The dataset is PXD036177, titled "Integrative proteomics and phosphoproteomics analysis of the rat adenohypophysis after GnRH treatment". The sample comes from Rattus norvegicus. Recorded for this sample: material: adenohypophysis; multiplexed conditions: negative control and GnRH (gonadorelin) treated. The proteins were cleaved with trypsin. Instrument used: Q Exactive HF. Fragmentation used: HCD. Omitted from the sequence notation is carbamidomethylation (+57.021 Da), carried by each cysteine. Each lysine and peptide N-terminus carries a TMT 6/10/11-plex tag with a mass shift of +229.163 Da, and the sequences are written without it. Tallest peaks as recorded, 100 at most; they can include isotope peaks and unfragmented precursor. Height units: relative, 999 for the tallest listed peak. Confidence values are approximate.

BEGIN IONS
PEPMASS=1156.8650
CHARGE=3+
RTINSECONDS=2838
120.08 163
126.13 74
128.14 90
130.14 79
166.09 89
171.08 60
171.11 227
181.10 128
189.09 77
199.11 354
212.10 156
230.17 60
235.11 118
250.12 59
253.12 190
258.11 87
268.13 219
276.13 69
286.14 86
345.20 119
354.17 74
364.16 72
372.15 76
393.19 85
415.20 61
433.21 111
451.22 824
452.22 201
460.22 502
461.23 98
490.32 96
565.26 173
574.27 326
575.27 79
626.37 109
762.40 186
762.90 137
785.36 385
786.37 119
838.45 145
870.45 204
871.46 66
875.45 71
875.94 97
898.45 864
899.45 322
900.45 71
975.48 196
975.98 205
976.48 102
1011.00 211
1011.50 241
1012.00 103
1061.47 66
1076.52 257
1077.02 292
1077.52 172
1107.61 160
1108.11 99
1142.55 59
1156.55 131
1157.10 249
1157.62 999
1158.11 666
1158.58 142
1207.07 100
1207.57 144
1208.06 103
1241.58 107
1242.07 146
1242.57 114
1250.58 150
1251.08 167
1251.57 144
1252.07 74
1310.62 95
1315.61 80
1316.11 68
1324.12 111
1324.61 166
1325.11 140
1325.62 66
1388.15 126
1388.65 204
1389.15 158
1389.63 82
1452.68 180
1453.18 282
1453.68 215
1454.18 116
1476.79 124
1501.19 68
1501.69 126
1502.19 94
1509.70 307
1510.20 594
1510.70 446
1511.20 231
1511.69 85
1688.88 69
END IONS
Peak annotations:
898.45 → b6
451.22 → y4
460.22 → b2
785.36 → b5
199.11 → int. PT
574.27 → b3
899.45 → b6 isotope
1077.02 → b17++ isotope
1076.52 → b17++
1011.50 → b16++ isotope
171.11 → int. PT-CO
268.13 → int. PTS-H2O
1011.00 → b16++
975.98 → b15++ isotope
870.45 → a6
1388.65 → b22++ isotope
452.22 → y4 isotope
975.48 → b15++
253.12 → y2
762.40 → b11++
565.26 → y5
1077.52 → b17++ 2nd isotope
1251.08 → b20++ isotope
1324.61 → b21++ isotope
120.08 → F immonium
1389.15 → b22++ 2nd isotope
212.10 → int. NP
1250.58 → b20++
1242.07 → b20-H2O++ isotope
1207.57 → b19++ isotope
1251.57 → b20++ 2nd isotope
1325.11 → b21++ 2nd isotope
762.90 → b11++ isotope
181.10 → int. PT-H2O
1388.15 → b22++
786.37 → b5 isotope
345.20 → b1
235.11 → y2-H2O
1242.57 → b20-H2O++ 2nd isotope
1324.12 → b21++
433.21 → y4-H2O
1241.58 → b20-H2O++
1012.00 → b16++ 2nd isotope
976.48 → b15++ 2nd isotope
1207.07 → b19++
461.23 → b2 isotope
875.94 → b13++ isotope
128.14 → reporter
166.09 → y1
258.11 → int. QE
286.14 → int. PTS
130.14 → reporter
575.27 → b3 isotope
189.09 → int. TS
372.15 → int. QEN
1252.07 → b20++ 3rd isotope
126.13 → reporter
900.45 → b6 2nd isotope
875.45 → b13++
276.13 → int. FQ
871.46 → a6 isotope
1325.62 → b21++ 3rd isotope
230.17 → tag ion
171.08 → int. TS-H2O
Best hit: DDNPNLPPFQRPEAEAMCTSFQENPTSF (0.99)
Monoisotopic mass: 3467.5601 Da; Backbone bonds with an ion: 18 of 27; Organism: Rattus norvegicus; Peptide ends: one end was not made by the enzyme